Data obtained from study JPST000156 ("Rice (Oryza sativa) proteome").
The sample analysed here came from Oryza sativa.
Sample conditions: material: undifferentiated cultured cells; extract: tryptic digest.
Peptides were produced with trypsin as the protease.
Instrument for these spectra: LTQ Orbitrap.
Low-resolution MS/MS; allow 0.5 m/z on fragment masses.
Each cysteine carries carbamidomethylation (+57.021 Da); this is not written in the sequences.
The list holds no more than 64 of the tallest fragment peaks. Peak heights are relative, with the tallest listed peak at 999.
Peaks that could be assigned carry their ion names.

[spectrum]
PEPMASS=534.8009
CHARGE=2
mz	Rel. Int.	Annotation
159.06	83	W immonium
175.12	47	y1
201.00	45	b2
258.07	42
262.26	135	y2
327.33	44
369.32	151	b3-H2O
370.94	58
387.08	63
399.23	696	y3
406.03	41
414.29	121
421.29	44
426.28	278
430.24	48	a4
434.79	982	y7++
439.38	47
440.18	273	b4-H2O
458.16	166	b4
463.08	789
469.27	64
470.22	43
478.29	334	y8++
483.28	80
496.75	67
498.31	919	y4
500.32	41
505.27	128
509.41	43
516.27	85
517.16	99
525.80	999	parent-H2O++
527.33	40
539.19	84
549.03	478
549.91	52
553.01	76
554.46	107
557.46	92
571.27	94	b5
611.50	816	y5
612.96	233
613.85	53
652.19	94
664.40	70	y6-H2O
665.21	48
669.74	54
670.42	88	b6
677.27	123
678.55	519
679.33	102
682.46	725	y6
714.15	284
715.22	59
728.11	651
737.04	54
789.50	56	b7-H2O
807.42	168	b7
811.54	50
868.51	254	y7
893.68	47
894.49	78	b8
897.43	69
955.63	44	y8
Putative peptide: LSWALVHSR [firm, 99%]
Theoretical neutral mass: 1067.5876 Da
Mass error: -0.3 ppm
Matched intensity: 57%
Backbone bonds with an ion: 8 of 8
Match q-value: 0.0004
Order not fixed by the main ion series: none